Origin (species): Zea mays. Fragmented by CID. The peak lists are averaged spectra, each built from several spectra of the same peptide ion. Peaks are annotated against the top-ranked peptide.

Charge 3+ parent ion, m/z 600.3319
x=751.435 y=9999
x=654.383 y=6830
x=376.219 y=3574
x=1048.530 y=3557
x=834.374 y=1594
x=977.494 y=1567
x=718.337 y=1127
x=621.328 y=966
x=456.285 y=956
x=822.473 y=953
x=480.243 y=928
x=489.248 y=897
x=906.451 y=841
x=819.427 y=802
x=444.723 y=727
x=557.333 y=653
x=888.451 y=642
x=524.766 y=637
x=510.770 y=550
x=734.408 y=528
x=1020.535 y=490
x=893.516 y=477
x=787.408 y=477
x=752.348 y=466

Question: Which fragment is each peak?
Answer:
mz,ion
456.29,y4
557.33,y5
654.38,y6
751.44,y7
376.22,y7²⁺
822.47,y8
893.52,y9
787.41,y16²⁺
621.33,b6
819.43,b8
906.45,b9
977.49,b10
489.25,b10²⁺
1048.53,b11
524.77,b11²⁺
734.41,y7-NH3
888.45,b9-H2O
444.72,b9-H2O²⁺
480.24,b10-H2O²⁺
1020.54,a11

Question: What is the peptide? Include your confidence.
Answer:
- PKPNPSPTSAAPPTPLAR (secure, 99%)